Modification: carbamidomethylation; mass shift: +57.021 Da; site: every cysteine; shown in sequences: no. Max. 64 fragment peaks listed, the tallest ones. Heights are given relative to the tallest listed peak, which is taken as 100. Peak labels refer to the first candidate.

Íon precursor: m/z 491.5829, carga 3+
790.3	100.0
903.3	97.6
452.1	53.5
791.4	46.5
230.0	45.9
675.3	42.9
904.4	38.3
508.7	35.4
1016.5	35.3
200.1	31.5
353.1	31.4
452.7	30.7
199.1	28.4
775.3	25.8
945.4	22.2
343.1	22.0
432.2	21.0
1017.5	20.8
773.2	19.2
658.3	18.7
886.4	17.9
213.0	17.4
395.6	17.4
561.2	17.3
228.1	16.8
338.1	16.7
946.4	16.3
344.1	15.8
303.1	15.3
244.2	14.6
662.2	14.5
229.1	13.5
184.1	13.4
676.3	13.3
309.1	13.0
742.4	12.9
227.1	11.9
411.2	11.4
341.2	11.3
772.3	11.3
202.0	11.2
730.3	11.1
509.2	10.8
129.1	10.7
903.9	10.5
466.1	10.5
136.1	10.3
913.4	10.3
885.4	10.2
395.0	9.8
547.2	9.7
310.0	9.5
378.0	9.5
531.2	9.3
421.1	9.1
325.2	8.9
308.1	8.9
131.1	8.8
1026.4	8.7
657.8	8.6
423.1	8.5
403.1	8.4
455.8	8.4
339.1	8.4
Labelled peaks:
303.1,y2
432.2,y3
561.2,y4
675.3,y5
338.1,y5++
790.3,y6
395.6,y6++
903.3,y7
452.1,y7++
1016.5,y8
508.7,y8++
230.0,b2
129.1,y1-H2O
658.3,y5-NH3
885.4,y7-H2O
886.4,y7-NH3
202.0,a2
676.3,y5 isotope
791.4,y6 isotope
1017.5,y8 isotope
Putative peptide: NDNLILDNEERK
Est. probability: 0.99
Other candidates: n/a
Mods: none | Elemental formula: C60H101N19O24 | Calculated monoisotopic mass: 1471.7267 Da | Share of listed intensity explained: 50% | From protein: Cna B-type (Tery_3498, Q10YT6) | Residues: 1340-1351 | Species: Trichodesmium erythraeum | Precursor neutral mass: 1471.727 Da | Order not shown by the fragments: N1-D2, N3-L4, R11-K12

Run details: Organism(s): Trichodesmium erythraeum IMS101. Conditions of this sample: strain: IMS101. Peptides were generated by digestion with trypsin. The experiment used Orbitrap Fusion as its mass spectrometer. Fragment tolerance: 0.5 m/z.